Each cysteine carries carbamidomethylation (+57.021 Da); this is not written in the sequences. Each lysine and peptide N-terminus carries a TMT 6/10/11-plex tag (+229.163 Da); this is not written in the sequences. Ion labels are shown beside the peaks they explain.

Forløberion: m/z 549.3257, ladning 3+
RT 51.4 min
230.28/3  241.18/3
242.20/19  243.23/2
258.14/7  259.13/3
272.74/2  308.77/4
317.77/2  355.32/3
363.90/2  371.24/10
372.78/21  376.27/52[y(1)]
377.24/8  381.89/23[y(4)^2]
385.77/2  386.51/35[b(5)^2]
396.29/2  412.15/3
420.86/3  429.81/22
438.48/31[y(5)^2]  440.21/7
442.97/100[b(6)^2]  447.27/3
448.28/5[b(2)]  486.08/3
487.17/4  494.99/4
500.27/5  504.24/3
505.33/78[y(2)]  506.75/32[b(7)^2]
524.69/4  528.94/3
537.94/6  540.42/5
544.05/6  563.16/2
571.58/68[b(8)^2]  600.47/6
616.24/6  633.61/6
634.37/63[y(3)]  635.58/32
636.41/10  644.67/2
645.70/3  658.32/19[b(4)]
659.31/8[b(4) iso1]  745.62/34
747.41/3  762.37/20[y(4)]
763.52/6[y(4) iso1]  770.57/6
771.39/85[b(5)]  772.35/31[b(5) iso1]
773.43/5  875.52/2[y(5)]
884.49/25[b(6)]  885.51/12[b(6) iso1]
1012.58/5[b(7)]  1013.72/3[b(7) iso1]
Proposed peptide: SMPLILQEEK [99%]
Monoisotopic mass: 1644.9526 Da; Matched intensity: 71%; Bond coverage: 7 of 9; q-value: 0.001; Organism: Homo sapiens; Observed mass: 1644.955 Da; Residues the ladder does not order: S1-M2, P3-L4

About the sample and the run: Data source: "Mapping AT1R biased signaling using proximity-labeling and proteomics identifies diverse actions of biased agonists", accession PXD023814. Taxon: Homo sapiens. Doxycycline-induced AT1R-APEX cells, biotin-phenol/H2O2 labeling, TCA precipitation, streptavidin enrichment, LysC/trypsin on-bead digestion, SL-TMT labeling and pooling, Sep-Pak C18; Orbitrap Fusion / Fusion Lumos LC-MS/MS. The sample was digested using trypsin. Fragmentation was carried out by CID. The fragment scans are low resolution (about ±0.5 m/z).